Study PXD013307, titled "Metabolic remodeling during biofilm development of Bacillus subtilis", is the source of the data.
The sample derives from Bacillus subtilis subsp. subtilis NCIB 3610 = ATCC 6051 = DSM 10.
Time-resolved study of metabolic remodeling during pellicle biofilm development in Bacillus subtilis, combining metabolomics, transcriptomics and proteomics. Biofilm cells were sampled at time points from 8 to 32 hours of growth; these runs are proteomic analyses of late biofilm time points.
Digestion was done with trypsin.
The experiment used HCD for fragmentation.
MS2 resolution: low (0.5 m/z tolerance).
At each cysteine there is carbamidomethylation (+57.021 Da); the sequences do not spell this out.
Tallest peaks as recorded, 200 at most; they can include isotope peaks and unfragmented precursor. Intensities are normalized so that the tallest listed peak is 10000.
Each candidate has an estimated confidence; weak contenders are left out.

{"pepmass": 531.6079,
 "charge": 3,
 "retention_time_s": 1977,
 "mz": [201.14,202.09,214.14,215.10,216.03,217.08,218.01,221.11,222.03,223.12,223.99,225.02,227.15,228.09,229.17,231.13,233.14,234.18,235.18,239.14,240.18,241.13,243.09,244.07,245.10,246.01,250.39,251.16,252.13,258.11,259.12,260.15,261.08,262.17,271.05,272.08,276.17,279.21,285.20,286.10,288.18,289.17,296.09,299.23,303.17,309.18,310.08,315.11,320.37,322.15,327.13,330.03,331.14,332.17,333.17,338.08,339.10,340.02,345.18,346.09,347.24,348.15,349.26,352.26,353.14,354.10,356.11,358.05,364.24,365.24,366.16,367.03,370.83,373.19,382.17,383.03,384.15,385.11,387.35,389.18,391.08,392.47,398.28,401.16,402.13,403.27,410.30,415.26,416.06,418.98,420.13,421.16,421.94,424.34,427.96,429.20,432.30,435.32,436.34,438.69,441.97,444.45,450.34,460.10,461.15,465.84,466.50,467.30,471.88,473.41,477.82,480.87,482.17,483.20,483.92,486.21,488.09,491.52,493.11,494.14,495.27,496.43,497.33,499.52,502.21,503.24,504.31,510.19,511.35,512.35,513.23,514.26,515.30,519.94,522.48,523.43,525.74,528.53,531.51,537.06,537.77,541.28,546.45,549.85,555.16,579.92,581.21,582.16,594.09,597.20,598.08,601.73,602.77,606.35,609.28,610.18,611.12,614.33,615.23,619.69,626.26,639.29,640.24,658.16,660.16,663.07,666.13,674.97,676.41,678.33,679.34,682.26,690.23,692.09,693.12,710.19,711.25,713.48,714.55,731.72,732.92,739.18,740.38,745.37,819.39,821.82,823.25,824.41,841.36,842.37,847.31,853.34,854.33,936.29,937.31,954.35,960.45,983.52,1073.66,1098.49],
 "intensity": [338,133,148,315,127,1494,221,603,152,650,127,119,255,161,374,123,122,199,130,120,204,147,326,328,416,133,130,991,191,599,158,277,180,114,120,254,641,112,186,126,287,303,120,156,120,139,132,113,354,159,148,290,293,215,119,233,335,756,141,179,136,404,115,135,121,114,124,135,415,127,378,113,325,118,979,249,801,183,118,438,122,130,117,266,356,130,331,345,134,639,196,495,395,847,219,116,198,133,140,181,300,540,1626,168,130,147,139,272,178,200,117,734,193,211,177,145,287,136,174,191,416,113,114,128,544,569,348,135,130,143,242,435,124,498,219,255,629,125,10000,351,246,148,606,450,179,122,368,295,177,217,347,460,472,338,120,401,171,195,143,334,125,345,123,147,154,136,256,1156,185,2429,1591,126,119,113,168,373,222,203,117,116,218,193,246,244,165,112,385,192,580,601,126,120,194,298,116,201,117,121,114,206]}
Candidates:
* MLHLDENTHLIEK [50%]
* MIHLDENTHLIEK [50%]
The I/L forms fit the peaks equally well.
Explained peaks (best match): y2 at 276.17, y3 at 389.18, y4 at 502.21, y5 at 639.29, y6 at 740.38, y7^2 at 427.96, y8 at 983.52, y9 at 1098.49, y9^2 at 549.85, y10^2 at 606.35, y11^2 at 674.97, y11^3 at 450.34, b2 at 245.10, b3 at 382.17, b4 at 495.27, b5 at 610.18, b7 at 853.34, b8 at 954.35, b9^2 at 546.45, b10^2 at 602.77, b2-18 at 227.15, a2 at 217.08, b3+i at 383.03, b4+i at 496.43, b5+i at 611.12, y5+i at 640.24